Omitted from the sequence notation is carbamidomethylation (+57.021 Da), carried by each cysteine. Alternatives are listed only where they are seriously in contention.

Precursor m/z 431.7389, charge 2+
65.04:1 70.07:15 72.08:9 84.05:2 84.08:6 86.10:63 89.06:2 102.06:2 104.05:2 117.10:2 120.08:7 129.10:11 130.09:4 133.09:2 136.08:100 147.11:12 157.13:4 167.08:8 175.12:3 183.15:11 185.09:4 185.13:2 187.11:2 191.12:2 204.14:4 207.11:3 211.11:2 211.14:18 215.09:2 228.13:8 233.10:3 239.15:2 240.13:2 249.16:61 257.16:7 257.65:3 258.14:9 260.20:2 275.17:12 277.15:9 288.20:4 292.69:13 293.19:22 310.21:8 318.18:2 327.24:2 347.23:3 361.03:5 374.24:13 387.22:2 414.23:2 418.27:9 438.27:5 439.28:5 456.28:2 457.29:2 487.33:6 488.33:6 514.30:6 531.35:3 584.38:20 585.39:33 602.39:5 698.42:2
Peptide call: EMAIASIK
ID confidence: firm, 98%
Modifications: none
Calculated mass: 861.4630 Da
Matched intensity: 27%
Species: Segatella baroniae
Residues the ladder does not order: E1-M2
Interpreted peaks:
mz,ion
147.11,y1
260.20,y2
347.23,y3
418.27,y4
531.35,y5
602.39,y6
129.10,y1-H2O
130.09,y1-NH3
584.38,y6-H2O
292.69,y6-H2O^2+
102.06,a1
233.10,a2
84.05,immonium E-H2O
84.08,immonium K-NH3
86.10,immonium L/I
104.05,immonium M

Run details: Taxonomy: Segatella baroniae B14. Experimental condition: strain: B14; material: cells; medium: M2-B. The sample was digested using trypsin. Run on Q Exactive HF, fragmented with HCD.